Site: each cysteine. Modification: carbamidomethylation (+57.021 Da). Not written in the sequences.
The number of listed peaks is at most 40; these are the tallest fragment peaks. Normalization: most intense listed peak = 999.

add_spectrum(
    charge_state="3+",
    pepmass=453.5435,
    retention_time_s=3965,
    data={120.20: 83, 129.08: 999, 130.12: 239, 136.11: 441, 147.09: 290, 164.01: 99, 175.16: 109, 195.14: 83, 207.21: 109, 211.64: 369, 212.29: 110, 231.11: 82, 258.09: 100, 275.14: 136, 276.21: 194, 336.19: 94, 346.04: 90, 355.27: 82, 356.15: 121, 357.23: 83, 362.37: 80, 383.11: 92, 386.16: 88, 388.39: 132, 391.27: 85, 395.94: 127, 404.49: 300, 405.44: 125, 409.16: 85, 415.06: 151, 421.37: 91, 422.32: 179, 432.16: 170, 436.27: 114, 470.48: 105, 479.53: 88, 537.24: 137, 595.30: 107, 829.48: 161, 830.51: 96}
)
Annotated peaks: {"147.09": "y1 +K", "275.14": "y2 +K", "422.32": "y3 +F", "211.64": "y3^2", "537.24": "y4 +D", "829.48": "y6 +YE", "415.06": "y6^2", "479.53": "y7^2 +K", "129.08": "y1-H2O", "258.09": "y2-NH3", "432.16": "b4-H3PO4", "595.30": "b5-H3PO4", "120.20": "imm. F", "136.11": "imm. Y", "830.51": "y6 13C"}
Rank 1: S(ph)SFKYEDFKK
P(correct): 55%
Other possibilities: SS(ph)FKYEDFKK - 40%
Too few site-determining ions to place the modification firmly.
Protein match: Inhibitor of glycogen debranching 1 (IGD1, P43598)
Location: 174-183
Organism: Saccharomyces cerevisiae

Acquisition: Material from Saccharomyces cerevisiae was analysed. The study examines how the TORC1 regulators Ait1, Gcn2 and SEAC/GATOR tune TORC1 signalling in budding yeast as cells shift from glutamine to proline medium and then to complete nitrogen starvation. Phosphoproteomics, with total protein measured from the enrichment flow-through, is compared across mutant strains and nitrogen conditions. The digestion used trypsin. Source instrument: Orbitrap Fusion Lumos. Fragment tolerance: 0.5 m/z.